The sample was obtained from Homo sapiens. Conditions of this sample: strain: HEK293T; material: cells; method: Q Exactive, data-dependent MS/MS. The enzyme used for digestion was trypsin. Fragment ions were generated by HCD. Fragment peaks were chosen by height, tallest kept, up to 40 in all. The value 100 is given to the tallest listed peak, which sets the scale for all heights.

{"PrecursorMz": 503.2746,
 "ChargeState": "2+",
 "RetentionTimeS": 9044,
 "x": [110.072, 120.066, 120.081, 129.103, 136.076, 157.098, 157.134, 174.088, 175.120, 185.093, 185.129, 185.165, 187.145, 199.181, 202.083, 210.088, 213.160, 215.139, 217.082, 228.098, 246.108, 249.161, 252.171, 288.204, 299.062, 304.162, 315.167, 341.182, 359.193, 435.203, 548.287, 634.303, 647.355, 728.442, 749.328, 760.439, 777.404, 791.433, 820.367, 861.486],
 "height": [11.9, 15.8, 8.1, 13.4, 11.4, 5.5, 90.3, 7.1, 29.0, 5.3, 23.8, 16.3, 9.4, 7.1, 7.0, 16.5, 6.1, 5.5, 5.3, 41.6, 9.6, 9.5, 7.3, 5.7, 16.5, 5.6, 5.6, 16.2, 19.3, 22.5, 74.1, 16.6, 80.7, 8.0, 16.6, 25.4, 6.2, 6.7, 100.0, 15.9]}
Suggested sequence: [+43.0058]-TTLVIMER (0.99)
Calculated monoisotopic mass: 1004.5325 Da | Precursor error: +2.2 ppm | Share of listed intensity explained: 47% | From protein: Importin subunit beta-1 (KPNB1, Q14974) | Species: Homo sapiens | Measured neutral mass: 1004.535 Da | Stretches of unproven order: none
Marked peaks:
- 175.120: y1
- 304.162: y2
- 435.203: y3
- 548.287: y4
- 647.355: y5
- 760.439: y6
- 861.486: y7
- 246.108: b2
- 359.193: b3
- 228.098: b2-H2O
- 341.182: b3-H2O
- 185.165: int. LV-CO
- 187.145: int. TL-CO
- 213.160: int. LV
- 215.139: int. TL